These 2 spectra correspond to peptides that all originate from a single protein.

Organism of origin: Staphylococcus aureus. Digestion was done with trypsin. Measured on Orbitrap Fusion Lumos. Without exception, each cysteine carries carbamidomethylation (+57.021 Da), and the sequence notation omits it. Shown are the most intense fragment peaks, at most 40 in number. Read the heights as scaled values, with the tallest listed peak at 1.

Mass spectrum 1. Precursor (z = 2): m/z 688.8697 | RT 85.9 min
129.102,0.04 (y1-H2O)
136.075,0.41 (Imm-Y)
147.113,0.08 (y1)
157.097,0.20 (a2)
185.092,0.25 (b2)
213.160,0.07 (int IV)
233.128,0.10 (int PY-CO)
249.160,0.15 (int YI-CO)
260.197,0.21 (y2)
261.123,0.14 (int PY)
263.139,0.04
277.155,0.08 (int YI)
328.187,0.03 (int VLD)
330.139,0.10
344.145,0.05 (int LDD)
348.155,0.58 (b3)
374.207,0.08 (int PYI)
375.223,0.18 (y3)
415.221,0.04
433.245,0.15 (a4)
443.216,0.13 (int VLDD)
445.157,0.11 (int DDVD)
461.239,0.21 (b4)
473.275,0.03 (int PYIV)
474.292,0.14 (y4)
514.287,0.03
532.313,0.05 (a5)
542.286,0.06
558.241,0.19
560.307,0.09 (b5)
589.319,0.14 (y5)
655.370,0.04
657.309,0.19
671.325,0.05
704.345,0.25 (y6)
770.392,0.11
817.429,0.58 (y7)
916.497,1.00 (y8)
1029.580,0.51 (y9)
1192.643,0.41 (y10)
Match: SPYIVLDDVDIK
Confidence in the match: firm, 99%
Next best: none found

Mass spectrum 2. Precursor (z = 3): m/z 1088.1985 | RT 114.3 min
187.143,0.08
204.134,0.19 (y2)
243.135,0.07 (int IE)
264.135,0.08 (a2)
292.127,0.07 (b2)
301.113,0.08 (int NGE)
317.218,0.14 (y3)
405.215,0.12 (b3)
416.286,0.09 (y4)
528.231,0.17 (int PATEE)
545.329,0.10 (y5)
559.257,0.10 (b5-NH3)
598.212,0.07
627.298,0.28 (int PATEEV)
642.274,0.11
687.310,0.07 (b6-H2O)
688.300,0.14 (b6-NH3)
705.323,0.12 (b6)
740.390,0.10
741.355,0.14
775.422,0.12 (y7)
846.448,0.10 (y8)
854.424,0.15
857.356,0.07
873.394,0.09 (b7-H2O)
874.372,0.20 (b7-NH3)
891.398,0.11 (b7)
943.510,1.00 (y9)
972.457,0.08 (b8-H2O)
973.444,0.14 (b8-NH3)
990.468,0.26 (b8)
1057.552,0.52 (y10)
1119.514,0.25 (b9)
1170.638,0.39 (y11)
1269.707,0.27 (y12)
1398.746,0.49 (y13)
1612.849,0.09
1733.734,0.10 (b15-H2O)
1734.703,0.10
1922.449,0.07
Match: QYINGEWVESNSNETIEVINPATEEVIGK
Confidence in the match: firm, 99%
Next best: none found

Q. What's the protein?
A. Putative aldehyde dehydrogenase (SAV2122, Q99SD6).

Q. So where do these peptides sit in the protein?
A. QYINGEWVESNSNETIEVINPATEEVIGK (7-35), SPYIVLDDVDIK (250-261).

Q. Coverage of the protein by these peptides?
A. Covered residues: 41/475 (9%).